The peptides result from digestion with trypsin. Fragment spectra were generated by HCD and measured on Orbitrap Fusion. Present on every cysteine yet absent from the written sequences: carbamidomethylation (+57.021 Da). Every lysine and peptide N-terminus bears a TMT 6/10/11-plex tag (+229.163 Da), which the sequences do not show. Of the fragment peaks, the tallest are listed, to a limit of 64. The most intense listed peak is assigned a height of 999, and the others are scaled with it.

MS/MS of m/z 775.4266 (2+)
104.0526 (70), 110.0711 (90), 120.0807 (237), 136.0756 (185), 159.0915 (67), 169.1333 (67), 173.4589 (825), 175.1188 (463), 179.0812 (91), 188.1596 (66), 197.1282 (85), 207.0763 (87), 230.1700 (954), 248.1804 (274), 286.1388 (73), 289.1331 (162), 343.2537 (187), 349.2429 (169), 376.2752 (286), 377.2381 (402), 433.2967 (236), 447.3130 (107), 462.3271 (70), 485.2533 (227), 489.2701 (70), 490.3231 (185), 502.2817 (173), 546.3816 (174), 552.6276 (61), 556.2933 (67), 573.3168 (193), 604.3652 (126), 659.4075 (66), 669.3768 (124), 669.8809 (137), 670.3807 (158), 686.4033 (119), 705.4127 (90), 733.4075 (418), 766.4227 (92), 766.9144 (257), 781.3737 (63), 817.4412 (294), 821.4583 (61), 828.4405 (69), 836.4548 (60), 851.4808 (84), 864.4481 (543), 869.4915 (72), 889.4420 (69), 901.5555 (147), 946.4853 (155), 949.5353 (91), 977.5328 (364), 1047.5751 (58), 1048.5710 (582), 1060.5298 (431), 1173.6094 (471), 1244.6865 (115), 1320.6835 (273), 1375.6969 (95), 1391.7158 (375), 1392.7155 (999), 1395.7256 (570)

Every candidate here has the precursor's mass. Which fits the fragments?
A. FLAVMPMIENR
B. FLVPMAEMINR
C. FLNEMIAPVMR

Which one? C, FLNEMIAPVMR.

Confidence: 0.99
Marked peaks: 104.0526 = imm. M, 120.0807 = imm. F, 169.1333 = int PV-CO, 175.1188 = y1, 197.1282 = int PV, 230.1700 = whole tag, 289.1331 = y2-NH3, 349.2429 = a1, 377.2381 = b1, 462.3271 = a2, 485.2533 = y4-NH3, 490.3231 = b2, 502.2817 = y4, 556.2933 = y5-NH3, 573.3168 = y5, 604.3652 = b3, 669.3768 = y6-NH3, 686.4033 = y6, 705.4127 = a4, 733.4075 = b4, 766.4227 = p-H2O++, 766.9144 = p-NH3++, 817.4412 = y7, 836.4548 = a5, 864.4481 = b5, 946.4853 = y8, 949.5353 = a6, 977.5328 = b6, 1048.5710 = b7, 1060.5298 = y9, 1173.6094 = y10, 1244.6865 = b9